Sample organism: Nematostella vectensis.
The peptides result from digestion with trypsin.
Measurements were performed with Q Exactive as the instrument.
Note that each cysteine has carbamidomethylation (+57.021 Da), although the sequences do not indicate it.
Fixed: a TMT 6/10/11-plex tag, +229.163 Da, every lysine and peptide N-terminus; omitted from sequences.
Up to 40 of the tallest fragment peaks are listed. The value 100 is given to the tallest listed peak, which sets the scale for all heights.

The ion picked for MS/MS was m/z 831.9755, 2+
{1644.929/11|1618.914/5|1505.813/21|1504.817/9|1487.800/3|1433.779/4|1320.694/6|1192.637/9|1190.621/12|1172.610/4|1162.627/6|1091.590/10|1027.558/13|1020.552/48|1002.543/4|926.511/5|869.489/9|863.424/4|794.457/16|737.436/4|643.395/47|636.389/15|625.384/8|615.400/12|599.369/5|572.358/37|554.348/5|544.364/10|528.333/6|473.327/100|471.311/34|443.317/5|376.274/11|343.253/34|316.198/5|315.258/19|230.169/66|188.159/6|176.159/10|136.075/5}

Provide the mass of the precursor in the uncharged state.
Using (m/z − 1.00728) × 2, the mass is 1661.936 Da.

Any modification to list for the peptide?
The answer is no.

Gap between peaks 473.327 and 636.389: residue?
The gap comes to 163.062. The residue that fits is tyrosine (Y), residue mass 163.063.

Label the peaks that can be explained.
376.274 y1 | 473.327 y2 | 636.389 y3 | 737.436 y4 | 794.457 y5 | 1020.552 y7 | 1091.590 y8 | 1192.637 y9 | 1320.694 y10 | 343.253 b1 | 471.311 b2 | 572.358 b3 | 643.395 b4 | 869.489 b6 | 926.511 b7 | 1027.558 b8 | 1190.621 b9 | 1002.543 y7-H2O | 554.348 b3-H2O | 625.384 b4-H2O | 1172.610 b9-H2O | 315.258 a1 | 443.317 a2 | 544.364 a3 | 615.400 a4 | 1162.627 a9 | 136.075 imm(Y) | 230.169 intact tag

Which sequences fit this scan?
LQTAPEGTYPK
Match probability: 99%
Close rivals: none

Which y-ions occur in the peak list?
y1, y2, y3, y4, y5, y7, y8, y9 and y10.

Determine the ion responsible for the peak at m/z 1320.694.
The signal at m/z 1320.694 is annotated y10: the last 10 residues (QTAPEGTYPK), charge 1+.

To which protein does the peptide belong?
Mitochondrial carnitine/acylcarnitine carrier protein (NEMVEDRAFT_v1g242628, A7S3K4), residues 254 to 264.

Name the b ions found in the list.
b1, b2, b3, b4, b6, b7, b8 and b9.